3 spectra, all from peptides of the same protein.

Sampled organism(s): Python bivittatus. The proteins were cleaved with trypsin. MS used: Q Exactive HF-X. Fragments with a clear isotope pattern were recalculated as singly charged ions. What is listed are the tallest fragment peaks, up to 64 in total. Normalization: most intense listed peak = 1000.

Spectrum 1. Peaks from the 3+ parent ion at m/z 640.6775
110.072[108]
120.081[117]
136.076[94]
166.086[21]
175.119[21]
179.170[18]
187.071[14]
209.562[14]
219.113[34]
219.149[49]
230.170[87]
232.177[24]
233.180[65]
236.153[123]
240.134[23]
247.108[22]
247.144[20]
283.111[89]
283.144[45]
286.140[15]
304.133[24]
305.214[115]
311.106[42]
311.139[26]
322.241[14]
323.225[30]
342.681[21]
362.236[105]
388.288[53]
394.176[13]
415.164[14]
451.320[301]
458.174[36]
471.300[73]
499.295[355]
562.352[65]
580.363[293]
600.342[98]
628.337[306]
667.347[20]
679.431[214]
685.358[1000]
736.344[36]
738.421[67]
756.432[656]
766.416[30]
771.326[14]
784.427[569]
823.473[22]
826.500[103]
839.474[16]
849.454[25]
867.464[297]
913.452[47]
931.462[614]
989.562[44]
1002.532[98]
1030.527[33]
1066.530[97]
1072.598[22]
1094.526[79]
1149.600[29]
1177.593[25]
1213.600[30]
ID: [TMTpro]-GHEGVM[Oxidation]YFVEK[TMTpro]
Estimated confidence: high
Other candidates: -
Fragment annotation:
y1	451.320
y2	580.363
y3	679.431
y4	826.500
y5	989.562
b1	362.236
b2	499.295
b3	628.337
b4	685.358
b5	784.427
b6	931.462
b7	1094.526
y2-H2O	562.352
y6-CH4SO	1072.598
b4-H2O	667.347
b5-H2O	766.416
b6-CH4SO	867.464
b6-H2O	913.452
b7-CH4SO	1030.527
b8-CH4SO	1177.593
a2	471.300
a3	600.342
a5	756.432
a7	1066.530
internal EG	187.071
internal FV-CO	219.149
internal FV	247.144
internal M[Oxidation]Y-CO	283.111
internal YF-CO	283.144
internal EGV	286.140
internal GVM[Oxidation]	304.133
internal M[Oxidation]Y	311.106
internal YF	311.139
internal M[Oxidation]YF	458.174
immonium H	110.072
immonium F	120.081
immonium Y	136.076
cleaved tag	305.214

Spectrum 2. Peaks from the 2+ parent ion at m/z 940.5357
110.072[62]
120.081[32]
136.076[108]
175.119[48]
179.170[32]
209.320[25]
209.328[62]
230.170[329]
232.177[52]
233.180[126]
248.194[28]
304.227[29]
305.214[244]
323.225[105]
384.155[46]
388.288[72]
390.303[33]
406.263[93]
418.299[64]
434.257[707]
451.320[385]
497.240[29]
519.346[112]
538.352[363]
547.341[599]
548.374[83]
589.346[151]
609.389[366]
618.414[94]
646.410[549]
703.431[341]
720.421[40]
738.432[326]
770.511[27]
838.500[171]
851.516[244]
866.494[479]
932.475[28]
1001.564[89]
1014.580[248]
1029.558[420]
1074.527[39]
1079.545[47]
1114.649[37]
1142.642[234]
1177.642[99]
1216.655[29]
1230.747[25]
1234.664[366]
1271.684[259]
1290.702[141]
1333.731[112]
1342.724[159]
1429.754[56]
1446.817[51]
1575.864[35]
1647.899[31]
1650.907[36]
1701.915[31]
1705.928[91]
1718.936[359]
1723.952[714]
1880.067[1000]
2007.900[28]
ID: [TMTpro]-ELVGYYIEASK[TMTpro]
Estimated confidence: high
Other candidates: -
Fragment annotation:
y1	451.320
y2	538.352
y3	609.389
y4	738.432
y5	851.516
y6	1014.580
y7	1177.642
y8	1234.664
y9	1333.731
y10	1446.817
b1	434.257
b2	547.341
b3	646.410
b4	703.431
b5	866.494
b6	1029.558
b7	1142.642
b8	1271.684
b9	1342.724
b10	1429.754
y4-H2O	720.421
y8-H2O	1216.655
a1	406.263
a2	519.346
a3	618.414
a5	838.500
a6	1001.564
a7	1114.649
parent	1880.067
internal GYY	384.155
internal GYYI	497.240
immonium Y	136.076
cleaved tag	305.214

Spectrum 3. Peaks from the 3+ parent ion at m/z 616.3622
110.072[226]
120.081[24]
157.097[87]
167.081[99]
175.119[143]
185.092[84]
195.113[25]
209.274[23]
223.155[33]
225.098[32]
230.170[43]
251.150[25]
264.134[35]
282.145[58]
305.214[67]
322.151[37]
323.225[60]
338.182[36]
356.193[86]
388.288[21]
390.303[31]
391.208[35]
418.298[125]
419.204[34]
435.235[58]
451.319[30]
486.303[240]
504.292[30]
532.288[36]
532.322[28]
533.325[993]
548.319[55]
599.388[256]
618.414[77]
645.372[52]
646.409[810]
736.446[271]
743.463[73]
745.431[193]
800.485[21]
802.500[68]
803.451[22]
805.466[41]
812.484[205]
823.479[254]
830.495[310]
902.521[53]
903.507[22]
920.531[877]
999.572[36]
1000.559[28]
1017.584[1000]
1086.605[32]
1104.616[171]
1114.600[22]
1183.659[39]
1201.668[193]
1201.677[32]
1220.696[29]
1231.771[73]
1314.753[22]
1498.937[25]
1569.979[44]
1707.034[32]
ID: [TMTpro]-LDIPSPPSHIIPTR
Estimated confidence: high
Other candidates: -
Fragment annotation:
y1	175.119
y4	486.303
y5	599.388
y6	736.446
y7	823.479
y8	920.531
y9	1017.584
y10	1104.616
y11	1201.668
y12	1314.753
b1	418.298
b2	533.325
b3	646.409
b4	743.463
b5	830.495
y3-NH3	356.193
y7-H2O	805.466
y8-H2O	902.521
y8-NH3	903.507
y9-H2O	999.572
y9-NH3	1000.559
y10-H2O	1086.605
y11-H2O	1183.659
b5-H2O	812.484
a1	390.303
a3	618.414
a5	802.500
internal PS-CO	157.097
internal PS-H2O	167.081
internal PS	185.092
internal PP	195.113
internal HI-CO	223.155
internal SH	225.098
internal HI	251.150
internal PSP-H2O	264.134
internal PSP	282.145
internal PSH	322.151
internal SHI	338.182
internal PPSH	419.204
internal PSHI	435.235
internal PPSHI	532.288
internal PSHII	548.319
internal PPSHII	645.372
immonium H	110.072
cleaved tag	305.214

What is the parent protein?
Myomesin-1-like (LOC103061972, A0A9F2QWU4).

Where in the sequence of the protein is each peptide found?
GHEGVMYFVEK (651-661), LDIPSPPSHIIPTR (722-735), ELVGYYIEASK (753-763).

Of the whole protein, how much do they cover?
Out of 1332 residues, 36; that is 3%.